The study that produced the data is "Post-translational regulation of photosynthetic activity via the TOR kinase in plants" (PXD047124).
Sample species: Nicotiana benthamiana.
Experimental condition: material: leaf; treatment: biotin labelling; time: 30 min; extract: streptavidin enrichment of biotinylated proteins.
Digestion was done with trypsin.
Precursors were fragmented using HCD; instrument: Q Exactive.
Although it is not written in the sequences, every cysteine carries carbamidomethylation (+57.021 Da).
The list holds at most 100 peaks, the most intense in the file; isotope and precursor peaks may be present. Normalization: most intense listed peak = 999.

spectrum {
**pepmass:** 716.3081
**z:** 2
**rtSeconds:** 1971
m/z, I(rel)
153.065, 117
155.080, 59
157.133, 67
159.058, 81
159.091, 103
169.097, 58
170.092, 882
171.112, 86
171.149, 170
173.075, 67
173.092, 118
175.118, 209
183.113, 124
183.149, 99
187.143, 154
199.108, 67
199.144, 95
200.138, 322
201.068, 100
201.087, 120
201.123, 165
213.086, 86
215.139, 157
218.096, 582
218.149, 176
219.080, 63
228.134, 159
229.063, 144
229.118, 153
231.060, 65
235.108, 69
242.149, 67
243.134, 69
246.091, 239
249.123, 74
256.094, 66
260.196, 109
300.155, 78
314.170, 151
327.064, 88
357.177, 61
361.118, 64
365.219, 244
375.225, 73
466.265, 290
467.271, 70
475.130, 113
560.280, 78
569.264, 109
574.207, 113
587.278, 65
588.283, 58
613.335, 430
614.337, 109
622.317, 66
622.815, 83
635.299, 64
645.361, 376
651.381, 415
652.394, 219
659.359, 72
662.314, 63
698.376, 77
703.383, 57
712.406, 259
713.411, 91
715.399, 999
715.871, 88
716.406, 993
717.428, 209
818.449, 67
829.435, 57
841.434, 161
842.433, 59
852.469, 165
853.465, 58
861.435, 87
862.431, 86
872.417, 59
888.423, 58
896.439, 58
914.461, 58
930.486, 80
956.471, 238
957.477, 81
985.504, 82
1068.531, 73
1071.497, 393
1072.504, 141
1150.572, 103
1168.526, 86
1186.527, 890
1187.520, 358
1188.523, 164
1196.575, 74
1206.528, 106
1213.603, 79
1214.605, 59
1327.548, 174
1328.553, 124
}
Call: NMDDDEVFTFAK 99%
Modified residues: none
Formula: C62H90N14O23S
Precursor error: -0.5 ppm
Cleavages seen: 8 of 11
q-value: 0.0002
Neutral mass: 1430.602 Da
Stretches of unproven order: N1-M2, D5-E6, A11-K12
Annotation: y2-H2O at 200.138; y2-NH3 at 201.123; a2 at 218.096; y2 at 218.149; b2-NH3 at 229.063; b2 at 246.091; b3 at 361.118; y3 at 365.219; y4 at 466.265; y4 isotope at 467.271; DDDE internal at 475.130; y5 at 613.335; y5 isotope at 614.337; y6 at 712.406; y6 isotope at 713.411; y8 at 956.471; y8 isotope at 957.477; y9 at 1071.497; y9 isotope at 1072.504; y10-H2O at 1168.526; y10 at 1186.527